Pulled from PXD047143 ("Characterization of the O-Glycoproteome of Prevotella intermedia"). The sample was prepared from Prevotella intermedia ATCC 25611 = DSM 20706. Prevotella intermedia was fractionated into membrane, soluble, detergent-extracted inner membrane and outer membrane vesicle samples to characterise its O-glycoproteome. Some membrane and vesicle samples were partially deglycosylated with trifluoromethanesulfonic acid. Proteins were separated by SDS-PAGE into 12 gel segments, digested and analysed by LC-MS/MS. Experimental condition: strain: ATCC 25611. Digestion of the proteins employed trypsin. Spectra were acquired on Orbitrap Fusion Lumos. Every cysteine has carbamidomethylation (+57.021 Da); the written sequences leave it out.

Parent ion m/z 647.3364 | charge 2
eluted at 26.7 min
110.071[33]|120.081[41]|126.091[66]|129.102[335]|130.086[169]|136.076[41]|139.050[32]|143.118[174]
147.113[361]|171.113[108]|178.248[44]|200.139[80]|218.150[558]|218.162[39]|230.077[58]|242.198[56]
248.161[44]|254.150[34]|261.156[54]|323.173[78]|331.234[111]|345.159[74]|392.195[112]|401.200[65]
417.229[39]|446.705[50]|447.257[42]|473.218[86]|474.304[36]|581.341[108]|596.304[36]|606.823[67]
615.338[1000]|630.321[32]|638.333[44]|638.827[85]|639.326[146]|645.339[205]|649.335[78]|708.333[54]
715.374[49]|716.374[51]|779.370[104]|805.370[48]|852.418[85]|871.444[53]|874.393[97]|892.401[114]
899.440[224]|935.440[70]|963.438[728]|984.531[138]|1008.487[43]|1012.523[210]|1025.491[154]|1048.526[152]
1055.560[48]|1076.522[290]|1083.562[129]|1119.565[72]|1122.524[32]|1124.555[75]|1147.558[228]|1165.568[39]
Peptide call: RIM[Oxidation]LDCSAIAK
Reliability: high
PTMs: oxidation on M3
Elemental formula: C53H96N16O17S2
Explained intensity: 72%
Cleavages seen: 7 of 10
Observed mass: 1292.658 Da
Assigned peaks: 147.113 -> y1 | 218.150 -> y2 | 331.234 -> y3 | 649.335 -> y6 | 417.229 -> b3 | 645.339 -> b5 | 323.173 -> b5²⁺ | 805.370 -> b6 | 892.401 -> b7 | 446.705 -> b7²⁺ | 963.438 -> b8 | 1076.522 -> b9 | 1147.558 -> b10 | 129.102 -> y1-H2O | 130.086 -> y1-NH3 | 200.139 -> y2-H2O | 581.341 -> b5-CH4SO | 874.393 -> b7-H2O | 899.440 -> b8-CH4SO | 473.218 -> b8-H2O²⁺ | 1012.523 -> b9-CH4SO | 1083.562 -> b10-CH4SO | 242.198 -> a2 | 935.440 -> a8 | 1048.526 -> a9 | 1119.565 -> a10 | 615.338 -> precursor-CH4SO²⁺ | 638.333 -> precursor-H2O²⁺ | 638.827 -> precursor-NH3²⁺